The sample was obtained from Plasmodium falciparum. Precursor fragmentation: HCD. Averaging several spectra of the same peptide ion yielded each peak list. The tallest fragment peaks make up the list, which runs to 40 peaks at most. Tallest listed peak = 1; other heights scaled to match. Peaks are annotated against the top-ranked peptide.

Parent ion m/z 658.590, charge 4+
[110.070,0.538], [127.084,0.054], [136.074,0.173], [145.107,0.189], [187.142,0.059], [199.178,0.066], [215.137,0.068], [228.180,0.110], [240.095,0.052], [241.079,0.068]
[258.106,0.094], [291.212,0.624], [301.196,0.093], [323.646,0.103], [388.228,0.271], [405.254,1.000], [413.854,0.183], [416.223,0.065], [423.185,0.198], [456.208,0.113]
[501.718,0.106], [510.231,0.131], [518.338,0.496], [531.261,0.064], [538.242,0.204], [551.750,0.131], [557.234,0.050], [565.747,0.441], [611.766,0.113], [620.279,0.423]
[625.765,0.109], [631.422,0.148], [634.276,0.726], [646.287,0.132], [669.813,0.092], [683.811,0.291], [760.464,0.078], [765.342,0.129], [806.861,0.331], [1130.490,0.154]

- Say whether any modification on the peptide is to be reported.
  Yes, the peptide has an iTRAQ 4-plex tag on the N-terminus and an iTRAQ 4-plex tag on K19.

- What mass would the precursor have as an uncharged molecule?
  The expression (m/z − 1.00728) × 4 evaluates to 2630.331 Da.

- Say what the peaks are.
  291.212 → y1+
405.254 → y2+
518.338 → y3+
631.422 → y4+
760.464 → y5+
531.261 → b3+
646.287 → b4+
323.646 → b4++
501.718 → b7++
1130.490 → b8+
565.747 → b8++
634.276 → b9++
423.185 → b9+++
683.811 → b10++
456.208 → b10+++
765.342 → b11++
557.234 → b8-NH3++
625.765 → b9-NH3++
806.861 → b12-H2O++
187.142 → int. TI-CO
215.137 → int. TI
240.095 → int. QE-H2O
258.106 → int. QE
110.070 → imm(H)
136.074 → imm(Y)
145.107 → whole tag

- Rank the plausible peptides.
  [iTRAQ4plex]-DRDDQNNQHVYTIQELINK[iTRAQ4plex] (confidence 0.99)

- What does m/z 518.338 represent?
  It is y3+ at m/z 518.338: the last 3 residues (INK), charge 1+.